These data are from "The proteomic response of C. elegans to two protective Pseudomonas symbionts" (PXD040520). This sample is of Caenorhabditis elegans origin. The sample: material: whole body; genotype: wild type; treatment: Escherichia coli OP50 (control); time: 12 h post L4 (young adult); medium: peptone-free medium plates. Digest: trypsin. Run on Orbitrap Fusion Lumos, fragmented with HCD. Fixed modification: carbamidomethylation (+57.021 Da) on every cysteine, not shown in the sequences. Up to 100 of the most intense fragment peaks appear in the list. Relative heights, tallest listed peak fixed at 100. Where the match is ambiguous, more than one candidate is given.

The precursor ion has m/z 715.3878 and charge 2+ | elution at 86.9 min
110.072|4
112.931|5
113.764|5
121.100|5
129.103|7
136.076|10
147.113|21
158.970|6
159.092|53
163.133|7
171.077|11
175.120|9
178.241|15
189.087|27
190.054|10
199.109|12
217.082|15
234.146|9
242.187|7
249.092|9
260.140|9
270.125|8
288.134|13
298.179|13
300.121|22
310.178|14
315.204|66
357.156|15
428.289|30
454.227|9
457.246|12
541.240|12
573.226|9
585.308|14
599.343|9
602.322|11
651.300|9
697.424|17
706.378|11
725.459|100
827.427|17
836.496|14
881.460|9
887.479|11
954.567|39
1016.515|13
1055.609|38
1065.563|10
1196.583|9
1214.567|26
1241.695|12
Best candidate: STWTTQPTVLPAK
Certainty: very strong
Chemical formula: C65H104N16O20
Calculated mass: 1428.7613 Da
Bond coverage: 7 of 12
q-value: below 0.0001
From protein: Mitochondrial-processing peptidase subunit alpha (mppa-1, Q95XN2)
Measured neutral mass: 1428.761 Da
Peaks accounted for:
129.103 → y1-H2O
147.113 → y1
159.092 → immonium W
171.077 → b2-H2O
189.087 → b2
199.109 → internal-PT
260.140 → internal-TW-CO
270.125 → internal-TW-H2O
288.134 → internal-TW
298.179 → y3-NH3
315.204 → y3
357.156 → b3-H2O
428.289 → y4
725.459 → y7
836.496 → y8-NH3
954.567 → y9
1055.609 → y10
1241.695 → y11